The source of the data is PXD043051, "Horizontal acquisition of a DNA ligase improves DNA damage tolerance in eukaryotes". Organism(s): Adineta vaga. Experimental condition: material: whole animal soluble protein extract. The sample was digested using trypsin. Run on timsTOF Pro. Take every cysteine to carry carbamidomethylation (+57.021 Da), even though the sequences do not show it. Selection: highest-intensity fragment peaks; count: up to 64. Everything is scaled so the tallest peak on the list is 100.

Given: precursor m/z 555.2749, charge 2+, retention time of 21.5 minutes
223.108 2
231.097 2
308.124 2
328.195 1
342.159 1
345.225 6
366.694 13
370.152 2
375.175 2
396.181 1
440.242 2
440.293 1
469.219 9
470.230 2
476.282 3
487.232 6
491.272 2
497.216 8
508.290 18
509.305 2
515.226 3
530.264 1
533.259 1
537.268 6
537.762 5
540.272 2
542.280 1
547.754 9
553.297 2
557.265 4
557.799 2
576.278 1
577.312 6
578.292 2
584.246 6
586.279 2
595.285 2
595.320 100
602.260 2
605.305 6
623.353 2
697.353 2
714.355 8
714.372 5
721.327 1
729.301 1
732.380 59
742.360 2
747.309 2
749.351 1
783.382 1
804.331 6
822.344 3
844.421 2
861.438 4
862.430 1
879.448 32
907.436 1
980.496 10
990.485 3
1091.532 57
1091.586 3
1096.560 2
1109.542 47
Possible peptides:
- ETFHSYGIR	0.99
PTMs: none | Formula: C50H72N14O15 | Calculated mass: 1108.5302 Da | Error: +4.6 ppm | Explained intensity: 68% | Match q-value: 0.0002 | Precursor neutral mass: 1108.535 Da
Assignments: 595.32 -> y5, 732.38 -> y6, 1109.54 -> parent, 879.45 -> y7, 508.29 -> y4, 366.69 -> y6^2+, 980.50 -> y8, 497.22 -> b4-18, 487.23 -> a4, 584.25 -> b5-18, 345.23 -> y3, 577.31 -> y5-18, 804.33 -> b7-18, 714.37 -> y6-18, 861.44 -> y7-18, 515.23 -> b4, 822.34 -> b7, 602.26 -> b5, 578.29 -> y5-17, 308.12 -> int SYG, 747.31 -> b6-18, 231.10 -> b2, 328.20 -> y3-17, 862.43 -> y7-17